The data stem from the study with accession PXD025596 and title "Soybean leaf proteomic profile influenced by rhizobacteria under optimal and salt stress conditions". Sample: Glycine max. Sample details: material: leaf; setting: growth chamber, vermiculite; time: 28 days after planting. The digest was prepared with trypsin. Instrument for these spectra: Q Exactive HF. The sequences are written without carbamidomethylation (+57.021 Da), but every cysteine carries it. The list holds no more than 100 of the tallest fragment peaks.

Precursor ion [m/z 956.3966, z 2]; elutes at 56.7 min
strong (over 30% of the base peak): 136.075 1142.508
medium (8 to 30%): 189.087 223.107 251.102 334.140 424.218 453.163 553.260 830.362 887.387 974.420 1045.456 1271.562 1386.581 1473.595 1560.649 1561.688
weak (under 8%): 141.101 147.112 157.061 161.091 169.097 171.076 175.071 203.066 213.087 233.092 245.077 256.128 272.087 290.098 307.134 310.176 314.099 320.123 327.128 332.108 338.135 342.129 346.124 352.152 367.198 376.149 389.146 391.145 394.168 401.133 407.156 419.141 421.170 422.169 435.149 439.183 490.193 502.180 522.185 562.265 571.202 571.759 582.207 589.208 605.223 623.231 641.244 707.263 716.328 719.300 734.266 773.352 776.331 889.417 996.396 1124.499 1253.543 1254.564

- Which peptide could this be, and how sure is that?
  TSYSSDEPASGGGYEGGYK [99%]

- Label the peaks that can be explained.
  136.075 is imm Y, 141.101 is int PA-28, 147.112 is y1, 157.061 is int SS-18, 161.091 is a2, 169.097 is int PA, 171.076 is b2-18, 175.071 is int SS, 189.087 is b2, 203.066 is int SD, 223.107 is int SY-28, 233.092 is int SY-18, 245.077 is int DE, 251.102 is int SY, 256.128 is int PAS, 272.087 is int SSD-18, 290.098 is int SSD, 310.176 is y2, 314.099 is int SDE-18, 320.123 is int SYS-18, 332.108 is int SDE, 334.140 is b3-18, 338.135 is int SYS, 342.129 is int DEP, 352.152 is b3, 367.198 is y3, 407.156 is int GGYE, 419.141 is int SSDE, 421.170 is b4-18, 424.218 is y4, 439.183 is b4, 453.163 is int YSSD, 553.260 is y5, 571.759 is y12^2, 623.231 is b6-18, 641.244 is b6, 716.328 is y6, 773.352 is y7, 830.362 is y8, 887.387 is y9, 974.420 is y10, 1045.456 is y11, 1124.499 is y12-18, 1142.508 is y12, 1253.543 is y13-18, 1271.562 is y13, 1386.581 is y14, 1473.595 is y15, 1560.649 is y16

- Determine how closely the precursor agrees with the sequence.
  Using the theoretical m/z of 956.3976, one obtains an error of -1.0 ppm.

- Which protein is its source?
  Abscisic stress ripening-like protein (LOC732594, Q2TUW1), residues 64 to 82 (shared; other genes: 1).

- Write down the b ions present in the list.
  b2, b3, b4 and b6.

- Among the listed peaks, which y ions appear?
  y1, y2, y3, y4, y5, y6, y7, y8, y9, y10, y11, y12, y13, y14, y15 and y16.